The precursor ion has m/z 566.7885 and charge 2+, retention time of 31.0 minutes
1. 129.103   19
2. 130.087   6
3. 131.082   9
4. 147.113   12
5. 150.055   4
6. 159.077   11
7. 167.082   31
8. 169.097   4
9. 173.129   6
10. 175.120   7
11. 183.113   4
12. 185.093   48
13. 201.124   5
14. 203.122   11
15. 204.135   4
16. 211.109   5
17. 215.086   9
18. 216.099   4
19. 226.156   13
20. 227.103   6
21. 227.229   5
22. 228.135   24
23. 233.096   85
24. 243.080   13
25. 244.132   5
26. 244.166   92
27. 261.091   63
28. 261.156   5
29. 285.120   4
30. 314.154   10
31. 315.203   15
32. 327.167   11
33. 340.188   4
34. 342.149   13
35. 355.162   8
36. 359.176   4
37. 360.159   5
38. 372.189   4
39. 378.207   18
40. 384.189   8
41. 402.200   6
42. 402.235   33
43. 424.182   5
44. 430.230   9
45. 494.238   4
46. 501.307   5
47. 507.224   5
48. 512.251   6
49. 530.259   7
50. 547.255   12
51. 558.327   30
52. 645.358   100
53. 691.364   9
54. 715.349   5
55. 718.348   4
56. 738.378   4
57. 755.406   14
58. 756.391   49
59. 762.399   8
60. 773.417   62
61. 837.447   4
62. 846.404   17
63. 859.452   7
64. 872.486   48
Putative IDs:
1. EMVQSGVSAPK (99%)
Modifications: none
Matched intensity: 71%
Backbone bonds with an ion: 9 of 10
From protein: Cytoplasmic dynein 1 heavy chain 1 (dync1h1, Q2LEK1)
Order not shown by the fragments: E1-M2
Matched peaks:
1. 129.103   19 (y1-H2O)
2. 130.087   6 (y1-NH3)
3. 131.082   9 (int SA-CO)
4. 147.113   12 (y1)
5. 150.055   4 (?)
6. 159.077   11 (int SA)
7. 167.082   31 (?)
8. 169.097   4 (int AP)
9. 173.129   6 (?)
10. 175.120   7 (?)
11. 183.113   4 (?)
12. 185.093   48 (?)
13. 201.124   5 (?)
14. 203.122   11 (?)
15. 204.135   4 (?)
16. 211.109   5 (?)
17. 215.086   9 (?)
18. 216.099   4 (int QS)
19. 226.156   13 (y2-H2O)
20. 227.103   6 (?)
21. 227.229   5 (?)
22. 228.135   24 (int VQ)
23. 233.096   85 (a2)
24. 243.080   13 (b2-H2O)
25. 244.132   5 (int SGV)
26. 244.166   92 (y2)
27. 261.091   63 (b2)
28. 261.156   5 (?)
29. 285.120   4 (?)
30. 314.154   10 (?)
31. 315.203   15 (y3)
32. 327.167   11 (?)
33. 340.188   4 (?)
34. 342.149   13 (b3-H2O)
35. 355.162   8 (?)
36. 359.176   4 (int MVQ)
37. 360.159   5 (b3)
38. 372.189   4 (int VQSG)
39. 378.207   18 (y8-H2O++)
40. 384.189   8 (?)
41. 402.200   6 (?)
42. 402.235   33 (y4)
43. 424.182   5 (?)
44. 430.230   9 (?)
45. 494.238   4 (?)
46. 501.307   5 (y5)
47. 507.224   5 (?)
48. 512.251   6 (?)
49. 530.259   7 (?)
50. 547.255   12 (?)
51. 558.327   30 (y6)
52. 645.358   100 (y7)
53. 691.364   9 (?)
54. 715.349   5 (?)
55. 718.348   4 (?)
56. 738.378   4 (?)
57. 755.406   14 (y8-H2O)
58. 756.391   49 (y8-NH3)
59. 762.399   8 (?)
60. 773.417   62 (y8)
61. 837.447   4 (?)
62. 846.404   17 (?)
63. 859.452   7 (?)
64. 872.486   48 (y9)

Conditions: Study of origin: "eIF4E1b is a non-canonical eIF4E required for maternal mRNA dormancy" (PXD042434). This one is from Danio rerio. Peptides were generated by digestion with trypsin. Fragmentation | HCD.